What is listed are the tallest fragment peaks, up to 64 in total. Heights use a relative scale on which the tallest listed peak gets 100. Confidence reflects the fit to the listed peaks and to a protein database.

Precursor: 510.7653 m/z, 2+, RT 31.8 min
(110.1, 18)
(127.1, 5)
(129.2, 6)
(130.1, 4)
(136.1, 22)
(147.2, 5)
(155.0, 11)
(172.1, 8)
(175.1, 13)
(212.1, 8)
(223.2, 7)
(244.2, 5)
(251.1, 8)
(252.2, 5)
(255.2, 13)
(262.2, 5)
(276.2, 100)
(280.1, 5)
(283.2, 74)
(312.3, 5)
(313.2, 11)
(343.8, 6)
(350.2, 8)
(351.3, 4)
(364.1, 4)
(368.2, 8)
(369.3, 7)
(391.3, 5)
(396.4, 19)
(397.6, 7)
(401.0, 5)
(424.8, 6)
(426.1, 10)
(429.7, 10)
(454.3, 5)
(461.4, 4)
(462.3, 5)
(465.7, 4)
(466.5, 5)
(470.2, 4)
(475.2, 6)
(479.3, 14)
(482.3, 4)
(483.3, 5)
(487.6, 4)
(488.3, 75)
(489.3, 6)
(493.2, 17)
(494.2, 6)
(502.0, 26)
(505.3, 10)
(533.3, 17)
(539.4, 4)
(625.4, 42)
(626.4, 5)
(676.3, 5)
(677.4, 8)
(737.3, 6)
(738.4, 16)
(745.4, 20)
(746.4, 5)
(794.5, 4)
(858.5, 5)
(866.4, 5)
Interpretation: [+26.0157]-AGQIHPDTR
Reliability: highly likely
PTMs: an acetaldehyde adduct on the N-terminus
Calculated mass: 1019.5148 Da
Bonds covered: 7 of 8
Precursor neutral mass: 1019.516 Da
Residues whose order the peaks leave open: A1-G2
Peak identities: 110.1: imm H; 127.1: a2; 155.0: b2; 175.1: y1; 255.2: a3; 276.2: y2; 283.2: b3; 313.2: y5++; 368.2: a4; 391.3: y3; 396.4: b4; 470.2: y4-H2O; 488.3: y4; 489.3: y4 M+1; 502.0: p-H2O++; 505.3: a5; 533.3: b5; 625.4: y5; 626.4: y5 M+1; 738.4: y6; 745.4: b7; 746.4: b7 M+1; 866.4: y7

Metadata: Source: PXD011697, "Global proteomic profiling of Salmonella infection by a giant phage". The sample was obtained from Salmonella phage SPN3US. Recorded for this sample: material: cells; medium: M9CA medium with glucose. enzyme=trypsin. Instrument | Orbitrap Fusion Lumos. Expect fragment mass errors of up to 0.5 m/z.